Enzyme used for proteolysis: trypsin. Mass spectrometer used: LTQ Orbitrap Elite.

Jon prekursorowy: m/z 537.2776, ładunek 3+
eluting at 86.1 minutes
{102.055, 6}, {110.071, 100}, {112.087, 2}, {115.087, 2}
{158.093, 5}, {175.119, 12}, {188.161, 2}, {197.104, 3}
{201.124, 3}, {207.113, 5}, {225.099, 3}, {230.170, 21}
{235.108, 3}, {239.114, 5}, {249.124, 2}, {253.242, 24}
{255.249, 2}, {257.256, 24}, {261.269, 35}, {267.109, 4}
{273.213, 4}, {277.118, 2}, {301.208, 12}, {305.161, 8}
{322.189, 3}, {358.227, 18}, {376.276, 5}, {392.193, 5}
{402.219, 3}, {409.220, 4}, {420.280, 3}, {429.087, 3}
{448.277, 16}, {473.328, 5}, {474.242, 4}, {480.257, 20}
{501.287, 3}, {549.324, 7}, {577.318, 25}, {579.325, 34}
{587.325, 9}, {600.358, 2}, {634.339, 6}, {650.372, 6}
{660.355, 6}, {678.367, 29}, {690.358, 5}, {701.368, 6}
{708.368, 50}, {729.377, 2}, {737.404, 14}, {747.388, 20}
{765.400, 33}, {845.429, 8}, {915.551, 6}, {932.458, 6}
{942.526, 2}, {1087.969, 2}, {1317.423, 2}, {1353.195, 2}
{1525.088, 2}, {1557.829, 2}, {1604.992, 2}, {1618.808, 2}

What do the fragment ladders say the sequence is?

The precursor ion (m/z 537.2776, charge 3+) has a neutral mass of 1608.811 Da.

y series, read from the C-terminus, starting from water plus a proton (19.018):
y1 175.119: +156.101 = R
y2 322.189: +147.070 = F
y3 409.220: +87.031 = S
y4 480.257: +71.037 = A
y5 579.325: +99.068 = V
y6 708.368: +129.043 = E
y7 845.429: +137.061 = H
y8 932.458: +87.029 = S
Remainder from the last y ion to MH+: 677.36 = unidentified residues

b ladder as read from the N-terminus, with a proton (1.007) as the base:
b1 301.208: +300.201 = A with the terminal +229.16
b2 448.277: +147.069 = F
b3 577.318: +129.041 = E
b4 678.367: +101.049 = T
b5 765.400: +87.033 = S

With a calculated mass of 1608.810 Da, [TMT6plex]-AFETSHEVASFR is the matched peptide.

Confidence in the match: very high
Interpreted peaks:
ion	m/z
Imm-E	102.055
Imm-H	110.071
Imm-R-NH3	112.087
y1-NH3	158.093
y1	175.119
int(SH-CO)	197.104
int(SF-CO)	207.113
int(SH)	225.099
whole tag	230.170
int(SF)	235.108
int(HE-CO)	239.114
int(FE-CO)	249.124
int(HE)	267.109
a1	273.213
int(FE)	277.118
b1	301.208
y2-NH3	305.161
y2	322.189
y3-NH3	392.193
y3	409.220
a2	420.280
b2	448.277
y4	480.257
a3	549.324
b3	577.318
y5	579.325
a4	650.372
b4-H2O	660.355
b4	678.367
y6-H2O	690.358
y6	708.368
a5	737.404
b5-H2O	747.388
b5	765.400
y7	845.429
y8	932.458